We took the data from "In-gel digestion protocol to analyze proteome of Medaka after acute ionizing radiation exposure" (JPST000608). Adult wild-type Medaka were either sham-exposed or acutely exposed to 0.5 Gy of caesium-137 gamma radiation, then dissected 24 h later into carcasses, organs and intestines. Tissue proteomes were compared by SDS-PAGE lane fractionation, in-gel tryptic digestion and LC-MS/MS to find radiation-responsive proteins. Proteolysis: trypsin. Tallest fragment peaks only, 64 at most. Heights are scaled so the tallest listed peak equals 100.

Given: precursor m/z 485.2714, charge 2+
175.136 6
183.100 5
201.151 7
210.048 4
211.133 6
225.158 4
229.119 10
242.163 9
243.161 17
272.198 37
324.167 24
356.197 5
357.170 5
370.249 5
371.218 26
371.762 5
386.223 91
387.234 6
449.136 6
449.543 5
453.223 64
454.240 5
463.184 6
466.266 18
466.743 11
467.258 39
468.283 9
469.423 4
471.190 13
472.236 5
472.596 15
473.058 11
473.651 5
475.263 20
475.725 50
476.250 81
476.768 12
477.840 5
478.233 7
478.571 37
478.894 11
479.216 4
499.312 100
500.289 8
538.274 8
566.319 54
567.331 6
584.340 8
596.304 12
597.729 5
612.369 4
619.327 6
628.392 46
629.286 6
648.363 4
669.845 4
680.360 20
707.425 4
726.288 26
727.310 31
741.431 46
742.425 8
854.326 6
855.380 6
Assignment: EVLEINPR
Posterior probability: 0.90
Precursor error: -0.9 ppm; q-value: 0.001; Observed mass: 968.528 Da; Order taken from the database: E1-V2, L3-E4, N6-R8
Labelled peaks: y4 = 499.312, y3 = 386.223, precursor-H2O++ = 476.250, b4-H2O = 453.223, b5-H2O = 566.319, y6 = 741.431, y6++ = 371.218, b6-H2O = 680.360, precursor-NH3++ = 476.768, b2 = 229.119, y6 isotope = 742.425, b5 = 584.340, b5-H2O isotope = 567.331, EINP internal = 454.240